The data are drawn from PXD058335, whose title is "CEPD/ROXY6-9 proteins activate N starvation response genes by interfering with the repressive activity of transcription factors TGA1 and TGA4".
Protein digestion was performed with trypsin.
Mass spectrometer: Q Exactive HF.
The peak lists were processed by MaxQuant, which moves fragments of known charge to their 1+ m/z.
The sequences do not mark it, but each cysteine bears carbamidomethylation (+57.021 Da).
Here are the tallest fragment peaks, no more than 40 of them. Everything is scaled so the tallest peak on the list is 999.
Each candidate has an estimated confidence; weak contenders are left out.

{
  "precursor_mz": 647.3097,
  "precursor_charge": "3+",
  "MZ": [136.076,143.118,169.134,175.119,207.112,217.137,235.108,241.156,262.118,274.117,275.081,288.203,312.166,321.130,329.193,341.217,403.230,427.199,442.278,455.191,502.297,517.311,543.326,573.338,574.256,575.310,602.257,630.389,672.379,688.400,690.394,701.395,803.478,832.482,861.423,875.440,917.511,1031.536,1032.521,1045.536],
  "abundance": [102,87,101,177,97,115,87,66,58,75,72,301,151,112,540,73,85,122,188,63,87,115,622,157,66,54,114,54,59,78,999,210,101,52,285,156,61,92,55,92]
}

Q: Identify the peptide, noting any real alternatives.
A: FSGYFFNCNIFTIPGR [0.99]

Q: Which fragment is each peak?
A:
y6	690.39
y5	543.33
y3	329.19
y4	442.28
y1	175.12
y3-17	312.17
a4	427.20
b5	602.26
imm Y	136.08
y7	803.48
a2	207.11
b2	235.11
b3-18	274.12
int NC	275.08
b4	455.19
y6-18	672.38
int FN	262.12